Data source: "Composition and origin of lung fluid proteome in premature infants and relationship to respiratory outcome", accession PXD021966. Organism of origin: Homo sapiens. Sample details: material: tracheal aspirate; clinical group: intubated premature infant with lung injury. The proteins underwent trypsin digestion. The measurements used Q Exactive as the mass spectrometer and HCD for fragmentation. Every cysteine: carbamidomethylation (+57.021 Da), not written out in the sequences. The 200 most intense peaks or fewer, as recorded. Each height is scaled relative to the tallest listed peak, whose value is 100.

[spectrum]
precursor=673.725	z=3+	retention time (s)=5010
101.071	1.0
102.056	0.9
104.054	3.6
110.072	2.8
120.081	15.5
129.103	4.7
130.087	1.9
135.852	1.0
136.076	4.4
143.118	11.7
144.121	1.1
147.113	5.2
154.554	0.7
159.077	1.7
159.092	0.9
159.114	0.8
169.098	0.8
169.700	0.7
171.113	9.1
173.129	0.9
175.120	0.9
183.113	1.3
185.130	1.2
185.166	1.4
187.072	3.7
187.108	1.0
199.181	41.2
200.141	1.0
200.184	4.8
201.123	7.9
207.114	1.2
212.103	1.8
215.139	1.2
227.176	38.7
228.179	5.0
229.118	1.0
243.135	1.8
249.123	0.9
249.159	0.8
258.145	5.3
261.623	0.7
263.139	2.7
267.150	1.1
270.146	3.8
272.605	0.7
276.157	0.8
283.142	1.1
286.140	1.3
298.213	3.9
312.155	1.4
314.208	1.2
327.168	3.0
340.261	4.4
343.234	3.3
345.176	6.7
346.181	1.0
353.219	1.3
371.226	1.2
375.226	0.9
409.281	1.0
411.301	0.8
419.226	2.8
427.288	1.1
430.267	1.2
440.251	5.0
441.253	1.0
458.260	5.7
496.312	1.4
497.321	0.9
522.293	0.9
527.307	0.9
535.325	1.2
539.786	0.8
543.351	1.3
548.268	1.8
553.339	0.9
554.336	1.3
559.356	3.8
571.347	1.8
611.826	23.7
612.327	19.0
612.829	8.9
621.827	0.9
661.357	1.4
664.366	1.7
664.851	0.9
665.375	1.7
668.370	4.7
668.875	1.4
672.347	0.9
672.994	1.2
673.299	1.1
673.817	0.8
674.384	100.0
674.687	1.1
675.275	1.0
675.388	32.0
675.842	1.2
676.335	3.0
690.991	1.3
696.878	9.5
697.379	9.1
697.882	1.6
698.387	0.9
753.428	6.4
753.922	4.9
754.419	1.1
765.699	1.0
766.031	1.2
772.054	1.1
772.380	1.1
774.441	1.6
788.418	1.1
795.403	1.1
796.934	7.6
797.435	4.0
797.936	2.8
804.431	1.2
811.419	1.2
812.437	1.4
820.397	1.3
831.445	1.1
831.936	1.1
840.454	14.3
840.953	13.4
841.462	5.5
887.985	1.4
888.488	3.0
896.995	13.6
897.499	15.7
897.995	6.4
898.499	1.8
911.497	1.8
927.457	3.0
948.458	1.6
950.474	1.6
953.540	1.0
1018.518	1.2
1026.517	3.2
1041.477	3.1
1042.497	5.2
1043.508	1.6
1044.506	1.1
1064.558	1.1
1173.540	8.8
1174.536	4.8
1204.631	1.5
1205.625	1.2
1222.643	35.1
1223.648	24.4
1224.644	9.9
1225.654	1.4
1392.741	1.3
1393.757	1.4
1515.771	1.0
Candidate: LLLSSLGIPVN[+0.9840]HLIEGSQK
Probability correct: 99%
Modifications: deamidation on N11
Chemical formula: C91H155N23O28
Calculated mass: 2018.1412 Da
Cleavages seen: 15 of 18
Species: Homo sapiens
Order not fixed by the main ion series: P9-V10, G16-Q18
Peaks accounted for:
m/z 199.181: a2
m/z 227.176: b2
m/z 1222.643: y11
m/z 675.388: internal-PVN[+0.9840]HLI
m/z 1223.648: y11 M+1
m/z 611.826: y11(2+)
m/z 612.327: y11(2+) M+1
m/z 897.499: y17(2+) M+1
m/z 840.454: y16(2+)
m/z 896.995: y17(2+)
m/z 840.953: y16(2+) M+1
m/z 143.118: internal-LG-CO
m/z 1224.644: y11 M+2
m/z 696.878: y13(2+)
m/z 697.379: y13(2+) M+1
m/z 171.113: internal-LG
m/z 612.829: y11(2+) M+2
m/z 201.123: internal-LS
m/z 796.934: y15(2+)
m/z 345.176: y3-NH3
m/z 897.995: y17(2+) M+2
m/z 753.428: y14(2+)
m/z 841.462: y16(2+) M+2
m/z 258.145: y2-NH3
m/z 147.113: y1
m/z 228.179: b2 M+1
m/z 200.184: a2 M+1
m/z 129.103: y1-H2O
m/z 668.370: y12(2+)
m/z 340.261: b3
m/z 797.435: y15(2+) M+1
m/z 187.072: internal-EG
m/z 1026.517: y9
m/z 888.488: y17-NH3(2+)
m/z 419.226: y4
m/z 797.936: y15(2+) M+2
m/z 110.072: Imm-H
m/z 130.087: y1-NH3
m/z 243.135: internal-IE
m/z 898.499: y17(2+) M+3
m/z 548.268: y5
m/z 911.497: y8
m/z 159.077: internal-EG-CO
m/z 697.882: y13(2+) M+2
m/z 774.441: y7
m/z 1204.631: y11-H2O
m/z 1225.654: y11 M+3
m/z 312.155: internal-PVN[+0.9840]
m/z 887.985: y17-H2O(2+)
m/z 496.312: b5-H2O
m/z 661.357: y6
m/z 668.875: y12(2+) M+1
m/z 183.113: internal-LS-H2O
m/z 1392.741: y13
m/z 1205.625: y11-H2O M+1
m/z 314.208: internal-LLS
m/z 215.139: internal-IE-CO
m/z 831.445: y16-H2O(2+)
m/z 831.936: y16-NH3(2+)
m/z 144.121: internal-LG-CO M+1
m/z 427.288: b4
m/z 788.418: y15-NH3(2+)
m/z 101.071: Imm-Q
m/z 953.540: y18(2+)
m/z 346.181: y3-NH3 M+1
m/z 409.281: b4-H2O
m/z 698.387: y13(2+) M+3
m/z 173.129: internal-LS-CO
m/z 102.056: Imm-E